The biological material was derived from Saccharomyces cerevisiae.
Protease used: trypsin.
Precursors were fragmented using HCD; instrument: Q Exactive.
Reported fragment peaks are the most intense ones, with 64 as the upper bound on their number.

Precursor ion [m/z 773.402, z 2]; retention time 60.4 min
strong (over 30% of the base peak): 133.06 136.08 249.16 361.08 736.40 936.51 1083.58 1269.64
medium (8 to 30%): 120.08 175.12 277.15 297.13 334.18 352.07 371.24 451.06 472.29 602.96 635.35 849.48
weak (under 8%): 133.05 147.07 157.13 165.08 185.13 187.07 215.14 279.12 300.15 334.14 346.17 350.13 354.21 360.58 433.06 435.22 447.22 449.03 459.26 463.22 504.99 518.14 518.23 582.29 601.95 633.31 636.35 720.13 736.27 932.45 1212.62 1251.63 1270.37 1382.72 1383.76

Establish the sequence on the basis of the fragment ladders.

The neutral mass is 1544.789 Da for the 2+ precursor at m/z 773.402.

y series read C-terminus first; origin at water plus a proton (19.018):
y1 175.12: +156.10 = R
y3 371.24: +196.12 = a gap consistent with P + V
y4 472.29: +101.05 = T
y5 635.35: +163.06 = Y
y6 736.40: +101.05 = T
y7 849.48: +113.08 = L/I
y8 936.51: +87.03 = S
y9 1083.58: +147.07 = F
y10 1212.62: +129.04 = E
y11 1269.64: +57.02 = G
y12 1382.72: +113.08 = L/I
From the last y ion to the whole peptide (MH+): 163.08 = Y

Starting from a proton (1.007), the b series reads from the N-terminus:
b2 277.15: +276.14 = a gap consistent with L/I + Y
b3 334.18: +57.03 = G
b4 463.22: +129.04 = E

Putting the steps together: YLGEFSLTYT{196.12}R. This is not a full sequence. Any L could be I.

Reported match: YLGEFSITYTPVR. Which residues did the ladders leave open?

- PV: calculated 196.121, observed 196.12
The whole peptide comes to 1544.787 Da, against 1544.789 measured.

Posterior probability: 99%
Fragment annotation: 249.16 a2, 136.08 Imm-Y, 1269.64 y11, 736.40 y6, 1083.58 y9, 936.51 y8, 277.15 b2, 849.48 y7, 371.24 y3, 334.18 b3, 635.35 y5, 472.29 y4, 120.08 Imm-F, 175.12 y1, 300.15 int. LGE, 334.14 int. GEF, 1212.62 y10, 463.22 b4, 1382.72 y12, 187.07 int. GE, 435.22 a4, 354.21 y3-NH3, 1251.63 y11-H2O, 447.22 int. LGEF, 215.14 int. IT